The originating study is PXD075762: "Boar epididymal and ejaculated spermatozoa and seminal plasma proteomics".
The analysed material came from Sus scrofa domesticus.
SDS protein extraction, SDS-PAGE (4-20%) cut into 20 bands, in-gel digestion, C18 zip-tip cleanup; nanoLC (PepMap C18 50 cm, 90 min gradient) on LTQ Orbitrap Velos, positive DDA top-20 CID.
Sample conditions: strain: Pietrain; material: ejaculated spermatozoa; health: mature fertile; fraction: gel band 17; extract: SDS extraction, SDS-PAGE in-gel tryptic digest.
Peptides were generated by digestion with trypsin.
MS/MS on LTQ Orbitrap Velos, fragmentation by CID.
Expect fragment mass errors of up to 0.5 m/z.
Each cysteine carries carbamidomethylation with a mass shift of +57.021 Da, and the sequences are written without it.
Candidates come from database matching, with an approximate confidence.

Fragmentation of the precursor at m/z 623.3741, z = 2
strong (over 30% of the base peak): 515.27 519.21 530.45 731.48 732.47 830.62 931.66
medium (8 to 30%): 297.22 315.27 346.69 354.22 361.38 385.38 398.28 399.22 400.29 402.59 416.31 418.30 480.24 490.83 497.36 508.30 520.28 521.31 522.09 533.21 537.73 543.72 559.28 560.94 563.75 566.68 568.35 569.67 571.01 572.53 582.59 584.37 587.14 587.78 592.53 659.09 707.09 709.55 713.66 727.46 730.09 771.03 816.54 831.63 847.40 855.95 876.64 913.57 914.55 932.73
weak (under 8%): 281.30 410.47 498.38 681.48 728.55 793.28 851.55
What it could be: {"GEKTVLVTGTIK": 0.99}
Calculated monoisotopic mass: 1244.7340 Da
Mass error: -0.3 ppm
Explained intensity: 54%
Bond coverage: 7 of 11
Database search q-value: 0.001
Interpreted peaks: b3-H2O = 297.22, b3 = 315.27, y3 = 361.38, b4-H2O = 398.28, y4-H2O = 400.29, b4 = 416.31, y4 = 418.30, b5-H2O = 497.36, b5 = 515.27, y5 = 519.21, y10^2 = 530.45, b7 = 727.46, b7 isotope = 728.55, y7 = 731.48, y7 isotope = 732.47, y8 = 830.62, y8 isotope = 831.63, y9-H2O = 913.57, y9 = 931.66, y9 isotope = 932.73